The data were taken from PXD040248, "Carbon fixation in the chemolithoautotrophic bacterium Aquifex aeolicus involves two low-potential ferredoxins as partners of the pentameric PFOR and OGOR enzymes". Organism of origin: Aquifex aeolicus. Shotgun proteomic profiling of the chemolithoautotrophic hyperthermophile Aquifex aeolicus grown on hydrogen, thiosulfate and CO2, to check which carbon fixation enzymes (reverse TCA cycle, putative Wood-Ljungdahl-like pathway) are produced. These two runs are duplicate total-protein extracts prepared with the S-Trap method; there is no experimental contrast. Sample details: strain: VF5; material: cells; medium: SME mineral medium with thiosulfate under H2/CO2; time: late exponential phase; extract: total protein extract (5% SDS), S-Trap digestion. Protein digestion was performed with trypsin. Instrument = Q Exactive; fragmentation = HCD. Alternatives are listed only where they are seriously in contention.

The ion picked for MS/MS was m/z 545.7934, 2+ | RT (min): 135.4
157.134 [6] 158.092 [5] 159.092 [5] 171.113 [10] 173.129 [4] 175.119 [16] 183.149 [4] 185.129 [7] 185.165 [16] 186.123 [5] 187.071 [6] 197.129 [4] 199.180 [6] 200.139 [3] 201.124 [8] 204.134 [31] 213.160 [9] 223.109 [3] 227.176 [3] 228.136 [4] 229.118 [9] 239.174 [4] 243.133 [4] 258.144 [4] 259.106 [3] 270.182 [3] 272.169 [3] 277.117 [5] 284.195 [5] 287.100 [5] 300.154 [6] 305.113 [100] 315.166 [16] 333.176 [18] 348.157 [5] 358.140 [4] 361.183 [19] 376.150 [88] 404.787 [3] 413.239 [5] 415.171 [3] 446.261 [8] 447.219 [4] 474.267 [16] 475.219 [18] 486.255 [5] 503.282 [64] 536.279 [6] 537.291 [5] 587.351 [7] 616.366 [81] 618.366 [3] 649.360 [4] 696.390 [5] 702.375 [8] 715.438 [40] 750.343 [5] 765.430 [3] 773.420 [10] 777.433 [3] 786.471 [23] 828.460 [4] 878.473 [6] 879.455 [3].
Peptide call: (+27.99)-EFAVLGLEGK
Confidence in the match: 90%
Modifications: formylation on the N-terminus | Calculated mass: 1089.5706 Da | Mass error: +1.5 ppm | Share of listed intensity explained: 73% | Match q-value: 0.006 | Protein match: Small ribosomal subunit protein bS1 (rpsA, O67462) | Species: Aquifex aeolicus | Neutral mass: 1089.572 Da | Order not fixed by the main ion series: E1-F2, G9-K10
Interpreted peaks:
204.134: y2+
333.176: y3+
446.261: y4+
503.282: y5+
616.366: y6+
715.438: y7+
786.471: y8+
305.113: b2+
376.150: b3+
475.219: b4+
186.123: y2-H2O+
315.166: y3-H2O+
486.255: y5-NH3+
287.100: b2-H2O+
358.140: b3-H2O+
277.117: a2+
348.157: a3+
171.113: int AV
185.165: int VL-CO
187.071: int EG
213.160: int VL
243.133: int LE
270.182: int VLG
284.195: int AVL
300.154: int GLE
413.239: int LGLE